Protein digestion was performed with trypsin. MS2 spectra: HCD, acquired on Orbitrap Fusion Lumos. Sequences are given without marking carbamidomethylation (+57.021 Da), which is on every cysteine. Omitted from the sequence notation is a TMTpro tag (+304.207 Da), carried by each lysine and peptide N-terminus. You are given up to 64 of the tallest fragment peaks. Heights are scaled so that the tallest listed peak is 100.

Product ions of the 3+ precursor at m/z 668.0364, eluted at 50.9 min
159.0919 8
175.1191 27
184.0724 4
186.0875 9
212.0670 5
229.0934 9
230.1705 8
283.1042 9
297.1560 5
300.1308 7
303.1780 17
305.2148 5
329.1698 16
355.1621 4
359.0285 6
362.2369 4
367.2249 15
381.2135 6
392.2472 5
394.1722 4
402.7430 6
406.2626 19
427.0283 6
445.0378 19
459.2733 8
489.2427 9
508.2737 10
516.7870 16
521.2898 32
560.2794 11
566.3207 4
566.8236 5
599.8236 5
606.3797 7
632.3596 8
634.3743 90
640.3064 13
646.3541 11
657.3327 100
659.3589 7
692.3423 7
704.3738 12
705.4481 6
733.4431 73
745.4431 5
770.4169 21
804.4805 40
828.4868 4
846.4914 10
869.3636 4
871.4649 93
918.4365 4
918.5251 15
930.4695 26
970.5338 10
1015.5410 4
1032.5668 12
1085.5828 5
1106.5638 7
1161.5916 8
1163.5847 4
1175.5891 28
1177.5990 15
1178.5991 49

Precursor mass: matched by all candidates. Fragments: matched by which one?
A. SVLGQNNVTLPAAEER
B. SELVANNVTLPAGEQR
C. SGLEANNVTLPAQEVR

B, i.e. SELVANNVTLPAGEQR. Matching the b and y ions to the spectrum gives 2 for A, 16 for B and 2 for C.

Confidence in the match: secure
Peak labels: y1 (175.1191) | int. AN (186.0875) | int. NN (229.0934) | int. ANN (300.1308) | y2 (303.1780) | tag ion (305.2148) | y6^2+ (329.1698) | int. PAGE (355.1621) | b1 (392.2472) | y4 (489.2427) | b2 (521.2898) | y5 (560.2794) | a3 (606.3797) | b3 (634.3743) | y6-17 (640.3064) | y6 (657.3327) | a4 (705.4481) | b4 (733.4431) | y7 (770.4169) | b5 (804.4805) | y8 (871.4649) | b6 (918.5251) | y9 (970.5338) | b7-17 (1015.5410) | b7 (1032.5668)
Probable second peptide in the scan: TPELTWER/2 at m/z 668.37, with b3 (632.3596) | y5 (704.3738) | b4 (745.4431) | b5 (846.4914) | y7 (930.4695)